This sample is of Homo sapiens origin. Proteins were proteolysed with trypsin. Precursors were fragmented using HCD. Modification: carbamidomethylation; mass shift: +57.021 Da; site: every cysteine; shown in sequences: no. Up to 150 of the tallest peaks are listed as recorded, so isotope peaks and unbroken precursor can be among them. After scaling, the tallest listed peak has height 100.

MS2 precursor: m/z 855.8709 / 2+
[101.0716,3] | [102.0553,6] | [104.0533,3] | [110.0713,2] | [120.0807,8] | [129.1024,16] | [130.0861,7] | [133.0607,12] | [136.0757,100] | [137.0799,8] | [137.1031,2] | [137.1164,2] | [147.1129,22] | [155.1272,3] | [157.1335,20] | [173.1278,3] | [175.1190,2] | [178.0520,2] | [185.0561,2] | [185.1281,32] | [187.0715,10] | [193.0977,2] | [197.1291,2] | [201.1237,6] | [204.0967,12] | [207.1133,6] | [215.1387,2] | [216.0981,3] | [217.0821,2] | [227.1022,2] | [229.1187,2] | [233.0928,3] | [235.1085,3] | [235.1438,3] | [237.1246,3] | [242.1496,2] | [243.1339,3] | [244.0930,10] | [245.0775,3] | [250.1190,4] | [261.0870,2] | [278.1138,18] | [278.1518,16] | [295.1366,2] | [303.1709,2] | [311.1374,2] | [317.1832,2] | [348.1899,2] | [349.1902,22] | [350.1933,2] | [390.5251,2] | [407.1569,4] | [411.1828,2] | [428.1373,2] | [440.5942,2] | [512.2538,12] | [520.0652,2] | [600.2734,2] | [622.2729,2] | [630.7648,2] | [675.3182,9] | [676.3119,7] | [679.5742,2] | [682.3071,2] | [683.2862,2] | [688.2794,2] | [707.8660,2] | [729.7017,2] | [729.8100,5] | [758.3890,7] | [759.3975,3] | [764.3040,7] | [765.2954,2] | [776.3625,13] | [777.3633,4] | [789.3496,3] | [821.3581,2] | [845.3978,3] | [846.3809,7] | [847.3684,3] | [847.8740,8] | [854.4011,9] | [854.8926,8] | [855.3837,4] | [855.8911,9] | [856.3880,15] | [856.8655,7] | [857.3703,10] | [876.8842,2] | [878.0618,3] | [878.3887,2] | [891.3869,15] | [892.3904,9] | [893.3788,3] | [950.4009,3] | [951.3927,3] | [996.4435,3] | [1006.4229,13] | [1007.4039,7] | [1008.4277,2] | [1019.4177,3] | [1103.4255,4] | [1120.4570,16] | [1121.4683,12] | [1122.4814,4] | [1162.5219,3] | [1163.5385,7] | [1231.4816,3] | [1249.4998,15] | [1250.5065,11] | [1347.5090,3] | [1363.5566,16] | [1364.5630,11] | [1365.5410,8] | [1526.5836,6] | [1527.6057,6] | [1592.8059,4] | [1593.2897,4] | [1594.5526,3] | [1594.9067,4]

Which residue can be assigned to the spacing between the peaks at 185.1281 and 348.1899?
It works out to 163.0618, which fits tyrosine (Y) (residue mass 163.0633).

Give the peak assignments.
{"147.1129": "y1 +K", "278.1518": "y2 +M", "349.1902": "y3 +A", "512.2538": "y4 +Y", "675.3182": "y5 +Y", "776.3625": "y6 +T", "891.3869": "y7 +N(+0.98)", "1006.4229": "y8 +D", "1120.4570": "y9 +N", "1249.4998": "y10 +E", "1363.5566": "y11 +N", "1526.5836": "y12 +Y", "185.1281": "b2 +LA", "348.1899": "b3 +Y", "129.1024": "y1-H2O", "130.0861": "y1-NH3", "1103.4255": "y9-NH3", "1231.4816": "y10-H2O", "688.2794": "b6-NH3", "157.1335": "a2", "847.3684": "parent-NH3++", "207.1133": "int AY-CO", "216.0981": "int NE-CO", "217.0821": "int N(+0.98)T", "235.1085": "int AY", "244.0930": "int NE", "250.1190": "int YN-CO", "278.1138": "int YN", "407.1569": "int YNE", "102.0553": "imm E", "104.0533": "imm M", "136.0757": "imm Y", "137.0799": "imm Y M+1", "350.1933": "y3 M+1", "777.3633": "y6 M+1", "892.3904": "y7 M+1", "1121.4683": "y9 M+1", "1122.4814": "y9 M+2", "1250.5065": "y10 M+1", "1364.5630": "y11 M+1"}

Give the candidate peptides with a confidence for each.
#1 LAYNENDN(+0.98)TYYAMK - 99%

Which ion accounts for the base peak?
The peak at m/z 136.0757 is assigned to imm Y, which represents the immonium ion of tyrosine.

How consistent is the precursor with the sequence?
Theoretical m/z 855.8694; mass error +1.7 ppm.

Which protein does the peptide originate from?
Calcium/calmodulin-dependent protein kinase kinase 2 (CAMKK2, Q96RR4), residues 181 to 194.